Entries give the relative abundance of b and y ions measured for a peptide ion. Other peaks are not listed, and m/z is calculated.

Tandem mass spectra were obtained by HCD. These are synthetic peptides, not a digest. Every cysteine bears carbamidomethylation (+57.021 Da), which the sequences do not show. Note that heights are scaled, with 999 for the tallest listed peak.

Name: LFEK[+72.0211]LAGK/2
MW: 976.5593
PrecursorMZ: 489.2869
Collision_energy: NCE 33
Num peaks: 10
147.11 517 y1
204.13 103 y2
261.16 999 b2
275.17 74 y3
352.20 55 b5++
390.20 216 b3
590.32 67 b4
703.40 50 b5
717.41 45 y6
864.48 351 y7

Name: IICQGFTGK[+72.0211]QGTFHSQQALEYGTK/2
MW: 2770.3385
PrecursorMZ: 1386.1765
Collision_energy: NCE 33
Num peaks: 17
147.11 109 y1
227.18 184 b2
248.16 147 y2
305.18 442 y3
468.25 999 y4
597.29 435 y5
710.37 293 y6
781.41 387 y7
909.47 132 y8
1027.00 167 y18++
1124.56 425 y10
1261.62 261 y11
1273.09 132 y22++
1566.75 269 y14
1694.81 137 y15
1734.83 282 b15
1951.95 188 y17

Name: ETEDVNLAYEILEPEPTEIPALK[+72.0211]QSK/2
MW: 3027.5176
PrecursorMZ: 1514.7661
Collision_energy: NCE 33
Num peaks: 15
362.20 46 y3
562.32 158 y4
574.24 37 b5
675.40 112 y5
688.28 42 b6
801.36 94 b7
843.49 999 y7
872.40 72 b8
956.58 102 y8
1035.46 51 b9
1164.51 48 b10
1283.72 255 y11
1509.82 488 y13
1638.86 52 y14
1751.94 72 y15

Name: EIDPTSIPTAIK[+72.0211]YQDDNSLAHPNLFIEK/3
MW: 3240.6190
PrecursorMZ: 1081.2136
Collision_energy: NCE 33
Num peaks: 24
147.11 151 y1
243.13 148 b2
276.16 202 y2
358.16 53 b3
382.22 39 y6++
389.24 88 y3
455.21 54 b4
536.31 154 y4
643.29 79 b6
756.38 146 b7
763.43 95 y6
860.49 999 y7
952.46 52 y16++
997.55 254 y8
1052.52 96 y17++
1068.58 153 y9
1181.67 65 y10
1243.63 270 y21++
1268.70 69 y11
1382.74 93 y12
1497.77 93 y13
1612.80 127 y14
1740.86 70 y15
1903.92 117 y16

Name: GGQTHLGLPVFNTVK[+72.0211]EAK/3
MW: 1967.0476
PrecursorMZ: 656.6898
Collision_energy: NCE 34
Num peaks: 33
115.05 12 b2
147.11 140 y1
218.15 161 y2
243.11 14 b3
323.69 13 y5++
347.19 146 y3
382.71 30 b8++
431.23 366 b9++
431.24 366 y7++
480.77 26 b10++
481.22 91 b5
504.77 15 y8++
547.31 530 y4
554.30 18 b11++
554.31 18 y9++
594.30 190 b6
602.83 40 y10++
646.38 297 y5
651.32 308 b7
661.85 11 b13++
744.43 30 y13++
747.42 311 y6
764.40 999 b8
861.46 581 b9
861.47 581 y7
863.48 69 y15++
911.48 17 b17++
960.53 425 b10
1008.54 503 y8
1107.59 132 b11
1107.60 132 y9
1204.66 22 y10
1221.64 15 b12

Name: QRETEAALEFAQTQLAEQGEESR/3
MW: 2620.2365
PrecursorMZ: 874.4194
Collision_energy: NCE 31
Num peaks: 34
175.12 999 y1
262.15 126 y2
358.17 88 b6++
391.19 177 y3
393.69 48 b7++
414.21 273 b3
450.23 207 b8++
514.75 374 b9++
515.26 256 b4
520.24 98 y4
577.26 340 y5
588.29 322 b10++
644.30 13 b5
705.32 387 y6
715.34 92 b6
738.36 104 b13++
786.37 292 b7
797.38 13 y14++
834.36 542 y7
899.46 233 b8
905.40 645 y8
1018.48 437 y9
1028.50 657 b9
1104.52 18 y20++
1146.54 273 y10
1175.57 291 b10
1180.55 16 b21++
1246.61 165 b11
1247.59 392 y11
1374.66 111 b12
1375.64 142 y12
1446.68 156 y13
1475.71 58 b13
1835.88 16 y16

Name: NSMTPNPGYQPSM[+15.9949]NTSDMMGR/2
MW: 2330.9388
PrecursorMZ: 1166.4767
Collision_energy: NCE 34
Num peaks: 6
175.12 697 y1
202.08 373 b2
333.12 379 b3
434.17 292 b4
1242.49 999 y11
1533.61 352 y13

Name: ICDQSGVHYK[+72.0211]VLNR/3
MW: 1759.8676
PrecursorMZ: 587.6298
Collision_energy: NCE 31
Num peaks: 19
175.12 588 y1
289.16 120 y2
402.25 309 y3
501.28 368 y7++
501.31 205 y4
550.81 64 y8++
579.32 406 y9++
622.84 483 y10++
661.26 75 b6
686.87 340 y11++
701.43 322 y5
744.38 999 y12++
760.33 14 b7
864.49 631 y6
897.39 39 b8
1001.55 809 y7
1100.62 71 y8
1157.64 99 y9
1244.67 126 y10

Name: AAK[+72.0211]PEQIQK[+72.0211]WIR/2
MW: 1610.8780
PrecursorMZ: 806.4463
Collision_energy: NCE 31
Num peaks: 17
143.08 111 b2
175.12 211 y1
288.20 98 y2
343.20 541 b3
440.25 40 b4
474.28 88 y3
522.30 26 y7++
635.35 132 y9++
674.40 55 y4
735.41 111 y10++
802.46 171 y5
810.44 9 b7
915.54 102 y6
938.49 7 b8
1043.60 126 y7
1172.64 80 y8
1269.69 999 y9

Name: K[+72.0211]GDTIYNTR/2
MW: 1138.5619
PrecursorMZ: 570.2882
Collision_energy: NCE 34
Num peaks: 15
175.12 213 y1
258.14 256 b2
276.17 82 y2
373.17 339 b3
384.21 48 y6++
390.21 186 y3
474.22 94 b4
553.27 737 y4
587.30 15 b5
666.36 359 y5
750.37 22 b6
767.40 553 y6
864.41 69 b7
882.43 578 y7
939.45 999 y8

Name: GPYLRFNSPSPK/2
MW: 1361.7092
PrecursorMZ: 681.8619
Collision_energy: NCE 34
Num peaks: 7
147.11 43 y1
155.08 6 b2
244.17 567 y2
318.14 52 b3
331.20 121 y3
428.25 999 y4
629.33 9 y6

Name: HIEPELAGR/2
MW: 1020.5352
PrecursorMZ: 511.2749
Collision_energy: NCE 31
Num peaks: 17
175.12 129 y1
232.14 15 y2
251.15 662 b2
303.18 32 y3
321.68 55 y6++
360.19 12 b6++
380.19 167 b3
416.26 84 y4
424.22 5 b8++
477.25 2 b4
545.30 18 y5
606.29 25 b5
642.36 876 y6
719.37 4 b6
771.40 999 y7
790.41 8 b7
884.48 418 y8